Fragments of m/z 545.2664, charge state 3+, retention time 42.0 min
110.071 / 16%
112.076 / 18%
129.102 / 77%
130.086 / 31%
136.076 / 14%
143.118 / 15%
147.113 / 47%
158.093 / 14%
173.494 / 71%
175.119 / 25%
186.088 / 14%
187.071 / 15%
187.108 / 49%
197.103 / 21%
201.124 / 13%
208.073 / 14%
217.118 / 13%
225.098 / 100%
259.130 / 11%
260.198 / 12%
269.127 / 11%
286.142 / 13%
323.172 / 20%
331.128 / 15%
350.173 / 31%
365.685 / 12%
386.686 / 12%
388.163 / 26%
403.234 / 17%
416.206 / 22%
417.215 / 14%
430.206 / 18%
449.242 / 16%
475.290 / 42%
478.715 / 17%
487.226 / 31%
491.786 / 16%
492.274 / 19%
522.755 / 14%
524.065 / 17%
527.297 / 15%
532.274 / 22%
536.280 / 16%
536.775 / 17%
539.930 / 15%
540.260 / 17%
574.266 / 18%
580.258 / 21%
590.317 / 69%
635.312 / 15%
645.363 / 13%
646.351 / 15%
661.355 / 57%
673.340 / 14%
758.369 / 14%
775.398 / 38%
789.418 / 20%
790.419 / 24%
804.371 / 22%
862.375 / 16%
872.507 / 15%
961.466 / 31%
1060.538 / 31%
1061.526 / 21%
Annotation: 147.113: y1 +K; 260.198: y2 +I; 475.290: y4 +SQ; 590.317: y5 +D; 661.355: y6 +A; 775.398: y7 +N; 961.466: y9 +GE; 1060.538: y10 +V; 225.098: b2 +SH; 388.163: b3 +Y; 574.266: b4 +K(cm); 673.340: b5 +V; 365.685: b6²⁺ +G; 430.206: b7²⁺ +E; 487.226: b8²⁺ +N; 580.258: b10²⁺ +AD; 129.102: y1-H2O; 130.086: y1-NH3; 758.369: y7-NH3; 478.715: b8-NH3²⁺; 197.103: a2; 158.093: int(NA-CO); 186.088: int(NA); 187.071: int(GE); 286.142: int(VGE); 331.128: int(DSQ); 350.173: int(YK(cm)); 449.242: int(YK(cm)V); 110.071: imm H; 136.076: imm Y
Best hit: SHYK(cm)VGENADSQIK
Conf.: 0.75

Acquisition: The sample derives from Homo sapiens. Sample details: material: immortalized podocytes, streptavidin pulldown; treatment: BioID bait Rac1; genotype: nucleotide-free mutant. Proteins were cut into peptides with trypsin. Source instrument: Orbitrap Fusion.